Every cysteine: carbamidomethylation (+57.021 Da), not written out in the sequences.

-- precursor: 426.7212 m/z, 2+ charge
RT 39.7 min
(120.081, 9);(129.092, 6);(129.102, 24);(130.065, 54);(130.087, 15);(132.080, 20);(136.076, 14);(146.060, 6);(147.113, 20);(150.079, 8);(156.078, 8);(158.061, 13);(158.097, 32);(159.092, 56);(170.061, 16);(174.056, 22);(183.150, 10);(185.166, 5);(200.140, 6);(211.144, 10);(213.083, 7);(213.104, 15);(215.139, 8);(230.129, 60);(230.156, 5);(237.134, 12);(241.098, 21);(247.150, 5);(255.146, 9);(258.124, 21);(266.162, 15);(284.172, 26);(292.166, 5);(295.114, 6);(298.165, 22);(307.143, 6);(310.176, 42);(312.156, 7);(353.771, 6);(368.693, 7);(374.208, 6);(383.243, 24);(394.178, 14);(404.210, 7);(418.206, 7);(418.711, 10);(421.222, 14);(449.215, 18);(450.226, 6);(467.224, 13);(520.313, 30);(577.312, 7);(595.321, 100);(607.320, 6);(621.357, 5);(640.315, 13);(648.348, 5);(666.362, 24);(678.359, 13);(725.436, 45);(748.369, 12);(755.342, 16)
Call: WAPDVHK
Confidence: almost certain
Alternative assignments: nothing close
Modifications: none
Molecular formula: C40H57N11O10
Intensity explained: 43%
Cleavages seen: 5 of 6
Protein match: Probable arabinan endo-1,5-alpha-L-arabinosidase C (abnC, Q2U1X8)
Measured neutral mass: 851.428 Da
Peptide ends: one end was not made by the enzyme
Residues whose order the peaks leave open: P3-D4
Explained peaks:
129.102: y1-H2O
130.087: y1-NH3
147.113: y1
159.092: immonium W
230.129: a2
258.124: b2
266.162: y2-H2O
284.172: y2
298.165: y5 2+
312.156: internal-PDV
383.243: y3
418.206: p-NH3 2+
449.215: internal-PDVH
577.312: y5-H2O
595.321: y5
648.348: y6-H2O
666.362: y6

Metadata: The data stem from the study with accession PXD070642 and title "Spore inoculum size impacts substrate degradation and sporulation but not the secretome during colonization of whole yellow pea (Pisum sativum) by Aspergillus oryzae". Organisms in this study: Lathyrus oleraceus and Aspergillus oryzae RIB40. The digestion used trypsin. Measurements were performed with Orbitrap Exploris 480 as the instrument.